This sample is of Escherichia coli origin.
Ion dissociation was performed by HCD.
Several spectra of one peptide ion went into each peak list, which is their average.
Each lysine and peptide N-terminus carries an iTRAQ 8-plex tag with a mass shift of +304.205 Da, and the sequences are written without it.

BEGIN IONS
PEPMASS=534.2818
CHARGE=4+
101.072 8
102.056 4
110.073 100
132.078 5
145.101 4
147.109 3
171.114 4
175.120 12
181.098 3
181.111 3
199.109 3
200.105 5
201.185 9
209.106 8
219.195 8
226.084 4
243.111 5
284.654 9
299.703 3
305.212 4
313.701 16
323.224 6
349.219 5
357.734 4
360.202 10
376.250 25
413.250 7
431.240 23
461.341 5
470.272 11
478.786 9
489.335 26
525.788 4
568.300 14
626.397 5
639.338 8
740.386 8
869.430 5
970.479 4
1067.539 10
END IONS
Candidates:
1. ALHAQNQPTETAHAGQR (0.99)
Monoisotopic mass: 2133.0982 Da
Share of listed intensity explained: 86%
Marked peaks: {"immonium Q": 101.072, "immonium E": 102.056, "immonium H": 110.073, "internal PT-CO": 171.114, "y1": 175.120, "internal PT-H2O": 181.098, "internal HA-CO": 181.111, "internal PT": 199.109, "internal AQ": 200.105, "internal HA": 209.106, "internal QN": 243.111, "y5^2": 284.654, "tag ion": 305.212, "b3^2": 313.701, "b4^2": 349.219, "y3": 360.202, "b1": 376.250, "b5^2": 413.250, "y4": 431.240, "a2": 461.341, "b6^2": 470.272, "b2": 489.335, "b7-NH3^2": 525.788, "y5": 568.300, "b3": 626.397, "y6": 639.338, "y7": 740.386, "y8": 869.430, "y9": 970.479, "y10": 1067.539}